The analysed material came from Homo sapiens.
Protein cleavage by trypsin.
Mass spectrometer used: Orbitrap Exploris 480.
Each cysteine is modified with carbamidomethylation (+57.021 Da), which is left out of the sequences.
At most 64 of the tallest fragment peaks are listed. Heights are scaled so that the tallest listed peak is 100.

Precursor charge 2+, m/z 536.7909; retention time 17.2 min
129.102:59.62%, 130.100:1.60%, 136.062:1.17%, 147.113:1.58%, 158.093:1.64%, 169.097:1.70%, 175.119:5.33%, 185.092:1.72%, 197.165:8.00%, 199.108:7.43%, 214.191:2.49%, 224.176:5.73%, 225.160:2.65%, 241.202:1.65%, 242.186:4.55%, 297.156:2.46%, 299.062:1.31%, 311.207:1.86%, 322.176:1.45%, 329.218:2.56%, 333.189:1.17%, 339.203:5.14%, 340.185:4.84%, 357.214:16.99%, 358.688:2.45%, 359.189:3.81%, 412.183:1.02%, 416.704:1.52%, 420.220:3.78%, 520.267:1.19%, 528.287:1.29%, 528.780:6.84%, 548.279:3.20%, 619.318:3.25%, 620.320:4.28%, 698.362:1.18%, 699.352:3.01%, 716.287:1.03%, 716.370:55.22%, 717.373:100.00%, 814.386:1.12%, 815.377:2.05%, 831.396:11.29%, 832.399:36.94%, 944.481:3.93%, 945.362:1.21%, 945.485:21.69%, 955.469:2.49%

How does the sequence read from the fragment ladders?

Precursor (2+) at m/z 536.7909: neutral mass 1071.567 Da.

Start at 19.018 (water plus a proton) and follow the y series from the C-terminus:
y1 175.119: +156.101 = R
y3 333.189: +158.070 = possibly A + S, or G + T
y4 420.220: +87.031 = S
y5 548.279: +128.059 = Q
y6 619.318: +71.039 = A
y7 716.370: +97.052 = P
y8 831.396: +115.026 = D
y9 944.481: +113.085 = L/I
Taking the last y ion from MH+ leaves 128.09 = K

For the b series, read from the N-terminus and start from a proton (1.007):
b2 242.186: +241.179 = possibly K + L/I
b3 357.214: +115.028 = D

Sequence with mass gaps: KLDPAQS<gap 158.070>R. I and L are not distinguished.

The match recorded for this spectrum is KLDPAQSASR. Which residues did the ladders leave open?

AS weighs 158.069, for the gap of 158.070.
Total: 1071.567 Da calculated, 1071.567 Da from the precursor.

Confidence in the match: 0.99
Labelled peaks: 158.093: y(1)-NH3, 175.119: y(1), 214.191: a(2), 224.176: b(2)-H2O, 225.160: b(2)-NH3, 242.186: b(2), 297.156: int. PAQ, 329.218: a(3), 333.189: y(3), 339.203: b(3)-H2O, 340.185: b(3)-NH3, 357.214: b(3), 358.688: y(7)++, 412.183: int. DPAQ, 420.220: y(4), 548.279: y(5), 619.318: y(6), 698.362: y(7)-H2O, 716.370: y(7), 831.396: y(8), 944.481: y(9)